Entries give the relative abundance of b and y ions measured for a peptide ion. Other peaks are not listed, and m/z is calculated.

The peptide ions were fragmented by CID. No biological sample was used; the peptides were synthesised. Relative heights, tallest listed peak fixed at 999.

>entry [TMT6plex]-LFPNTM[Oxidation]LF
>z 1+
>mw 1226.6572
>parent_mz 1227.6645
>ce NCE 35
343.254:20 (b1)
490.323:519 (b2)
527.253:20 (y4)
587.375:20 (b3)
701.418:130 (b4)
738.349:350 (y6)
802.466:280 (b5)
885.417:669 (y7)
949.501:340 (b6)
1062.586:999 (b7)

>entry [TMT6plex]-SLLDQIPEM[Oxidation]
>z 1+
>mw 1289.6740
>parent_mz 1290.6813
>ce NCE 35
430.286:30 (b2)
543.370:50 (b3)
658.397:430 (b4)
786.456:569 (b5)
899.540:999 (b6)
996.593:10 (b7)
1125.635:120 (b8)

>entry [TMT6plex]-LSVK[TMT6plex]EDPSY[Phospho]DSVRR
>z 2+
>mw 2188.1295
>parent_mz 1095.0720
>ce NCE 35
517.320:60 (y4)
875.377:20 (y6)
886.613:30 (b4)
923.949:20 (y13++)
962.409:130 (y7)
1008.016:30 (b13++)
1015.655:150 (b5)
1059.462:519 (y8)
1130.682:999 (b6)
1174.489:30 (y9)
1672.823:70 (b10)

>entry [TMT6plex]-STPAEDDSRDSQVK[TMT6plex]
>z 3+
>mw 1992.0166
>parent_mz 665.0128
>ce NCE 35
317.202:20 (b1)
376.276:90 (y1)
418.250:60 (b2)
475.344:50 (y2)
524.801:999 (y7++)
582.315:290 (y8++)
586.340:40 (b4)
594.788:20 (b9++)
603.403:70 (y3)
639.828:100 (y9++)
652.302:110 (b10++)
690.435:100 (y4)
715.382:60 (b5)
739.868:10 (y11++)
759.847:20 (b12++)
788.394:140 (y12++)
805.462:50 (y5)
809.381:40 (b13++)
830.409:170 (b6)
838.918:40 (y13++)
945.436:500 (b7)

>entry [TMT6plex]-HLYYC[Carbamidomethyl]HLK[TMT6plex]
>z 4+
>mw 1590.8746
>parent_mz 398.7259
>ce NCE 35
184.118:50 (b1++)
240.660:50 (b2++)
245.184:80 (y2++)
313.713:200 (y3++)
317.176:20 (y5+++)
322.192:80 (b3++)
367.229:719 (b1)
368.515:559 (b6+++)
371.530:50 (y6+++)
376.276:839 (y1)
403.724:10 (b4++)
406.209:80 (b7+++)
409.225:160 (y7+++)
475.260:969 (y5++)
480.313:270 (b2)
483.739:70 (b5++)
489.360:370 (y2)
552.268:519 (b6++)
556.792:999 (y6++)
613.334:140 (y7++)
626.419:80 (y3)
643.377:30 (b3)
806.440:30 (b4)
966.471:60 (b5)

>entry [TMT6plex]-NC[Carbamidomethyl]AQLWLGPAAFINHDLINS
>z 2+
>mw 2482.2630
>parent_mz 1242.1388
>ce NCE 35
504.244:60 (b2)
572.293:20 (y10++)
575.281:70 (b3)
698.347:100 (y6)
703.339:270 (b4)
741.391:20 (y14++)
812.390:100 (y7)
816.424:400 (b5)
834.431:30 (y15++)
890.973:50 (y16++)
925.474:80 (y8)
955.002:50 (y17++)
961.998:90 (b15++)
990.521:60 (y18++)
1002.503:649 (b6)
1019.512:999 (b16++)
1070.536:90 (y19++)
1072.542:130 (y9)
1076.054:929 (b17++)
1115.587:759 (b7)
1132.596:879 (b18++)
1143.579:140 (y10)
1172.608:400 (b8)
1189.617:749 (b19++)
1214.616:340 (y11)
1269.661:30 (b9)
1311.669:110 (y12)
1340.698:140 (b10)
1368.691:340 (y13)
1411.735:160 (b11)
1481.775:130 (y14)
1558.804:130 (b12)
1667.854:110 (y15)
1671.888:170 (b13)
1780.938:40 (y16)
1785.931:120 (b14)
1908.997:20 (y17)
1922.990:20 (b15)
1980.034:20 (y18)